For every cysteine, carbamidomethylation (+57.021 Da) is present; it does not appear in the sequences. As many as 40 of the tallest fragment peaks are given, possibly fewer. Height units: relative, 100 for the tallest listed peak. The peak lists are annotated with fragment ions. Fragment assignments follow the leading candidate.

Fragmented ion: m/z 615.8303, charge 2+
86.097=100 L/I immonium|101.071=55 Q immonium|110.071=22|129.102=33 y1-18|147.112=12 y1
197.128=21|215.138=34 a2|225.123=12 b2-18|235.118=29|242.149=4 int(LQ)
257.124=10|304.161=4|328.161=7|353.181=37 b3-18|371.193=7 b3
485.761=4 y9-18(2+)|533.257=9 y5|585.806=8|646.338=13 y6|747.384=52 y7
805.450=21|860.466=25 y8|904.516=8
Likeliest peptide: ELQITLDAAEK (confidence 0.99)
Mods: none
Calculated monoisotopic mass: 1229.6503 Da
Error: -3.5 ppm
Intensity explained: 75%
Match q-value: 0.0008
Taxon: Pseudomonas putida
Order not shown by the fragments: E1-Q3, D7-E10

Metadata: Species: Pseudomonas putida KT2440. Conditions of this sample: strain: PaW85 (KT2440 isogenic); material: whole cells; genotype: rluA deletion; medium: M9 glucose + casamino acids; time: mid-log phase. Enzyme: trypsin. Acquired on LTQ Orbitrap XL.